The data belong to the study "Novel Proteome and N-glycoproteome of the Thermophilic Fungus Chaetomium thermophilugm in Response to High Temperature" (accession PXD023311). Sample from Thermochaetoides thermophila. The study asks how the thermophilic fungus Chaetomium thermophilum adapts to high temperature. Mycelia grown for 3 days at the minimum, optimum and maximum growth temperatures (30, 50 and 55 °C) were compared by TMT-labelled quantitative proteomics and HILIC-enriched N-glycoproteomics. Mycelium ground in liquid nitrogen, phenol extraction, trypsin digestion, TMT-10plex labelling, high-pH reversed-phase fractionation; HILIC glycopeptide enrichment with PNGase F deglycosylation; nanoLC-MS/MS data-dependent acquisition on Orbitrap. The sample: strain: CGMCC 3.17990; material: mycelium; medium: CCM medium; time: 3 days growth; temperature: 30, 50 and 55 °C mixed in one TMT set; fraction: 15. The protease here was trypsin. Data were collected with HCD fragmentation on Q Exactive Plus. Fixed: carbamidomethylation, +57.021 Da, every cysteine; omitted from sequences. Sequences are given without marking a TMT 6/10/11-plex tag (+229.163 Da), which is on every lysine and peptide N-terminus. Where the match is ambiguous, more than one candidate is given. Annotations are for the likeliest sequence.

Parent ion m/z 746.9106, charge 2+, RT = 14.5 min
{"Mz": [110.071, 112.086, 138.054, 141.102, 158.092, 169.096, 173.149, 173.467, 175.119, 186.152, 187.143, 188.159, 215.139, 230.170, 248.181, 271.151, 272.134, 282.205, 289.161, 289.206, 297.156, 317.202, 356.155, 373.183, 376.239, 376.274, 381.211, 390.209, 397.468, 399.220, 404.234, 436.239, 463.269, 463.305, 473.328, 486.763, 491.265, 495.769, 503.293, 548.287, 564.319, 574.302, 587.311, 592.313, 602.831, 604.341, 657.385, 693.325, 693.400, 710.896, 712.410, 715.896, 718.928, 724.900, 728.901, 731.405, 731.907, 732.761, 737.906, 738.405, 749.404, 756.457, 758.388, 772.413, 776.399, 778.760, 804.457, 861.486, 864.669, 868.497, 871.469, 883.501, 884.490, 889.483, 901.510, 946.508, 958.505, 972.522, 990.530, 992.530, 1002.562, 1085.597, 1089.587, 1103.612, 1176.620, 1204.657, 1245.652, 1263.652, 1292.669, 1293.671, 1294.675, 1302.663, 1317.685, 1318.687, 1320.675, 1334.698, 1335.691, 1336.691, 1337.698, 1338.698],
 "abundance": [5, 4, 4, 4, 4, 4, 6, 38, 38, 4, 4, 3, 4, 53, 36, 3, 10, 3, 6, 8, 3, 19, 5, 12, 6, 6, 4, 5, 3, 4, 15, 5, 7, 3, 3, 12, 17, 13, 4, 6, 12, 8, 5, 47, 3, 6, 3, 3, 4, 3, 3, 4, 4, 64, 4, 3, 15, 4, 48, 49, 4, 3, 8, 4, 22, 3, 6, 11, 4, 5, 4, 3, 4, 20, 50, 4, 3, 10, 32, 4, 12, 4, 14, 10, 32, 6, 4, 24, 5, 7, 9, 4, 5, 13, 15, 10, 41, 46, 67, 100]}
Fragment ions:
| m/z | ion |
|---|---|
| 175.119 | y1 |
| 289.161 | y2 |
| 390.209 | y3 |
| 503.293 | y4 |
| 604.341 | y5 |
| 804.457 | y7 |
| 901.510 | y8 |
| 1002.562 | y9 |
| 1089.587 | y10 |
| 1176.620 | y11 |
| 317.202 | b1 |
| 404.234 | b2 |
| 491.265 | b3 |
| 592.313 | b4 |
| 776.399 | b6 |
| 889.483 | b7 |
| 990.530 | b8 |
| 1103.612 | b9 |
| 1204.657 | b10 |
| 158.092 | y1-NH3 |
| 271.151 | y2-H2O |
| 272.134 | y2-NH3 |
| 373.183 | y3-NH3 |
| 587.311 | y5-NH3 |
| 883.501 | y8-H2O |
| 884.490 | y8-NH3 |
| 574.302 | b4-H2O |
| 758.388 | b6-H2O |
| 871.469 | b7-H2O |
| 972.522 | b8-H2O |
| 1085.597 | b9-H2O |
| 289.206 | a1 |
| 376.239 | a2 |
| 463.269 | a3 |
| 564.319 | a4 |
| 861.486 | a7 |
| 737.906 | p-H2O^2 |
| 187.143 | int IT-CO |
| 215.139 | int IT |
| 399.220 | int TPSI |
| 112.086 | R-NH3 immonium |
| 230.170 | cleaved tag |
| 738.405 | p-H2O^2 M+1 |
Proposed peptides:
#1 SSSTPSITITNR [0.99]
Modifications: only the fixed ones
Chemical formula: C59[13C]4H110N17[15N]O23
Theoretical neutral mass: 1491.8096 Da
Error: -2.0 ppm
Intensity explained: 49%
From protein: Uncharacterized protein (CTHT_0022890, G0S4H9)
Location: 32-43
Species: Chaetomium thermophilum
Neutral mass: 1491.807 Da
Peptide ends: one end was not made by the enzyme
Order not fixed by the main ion series: none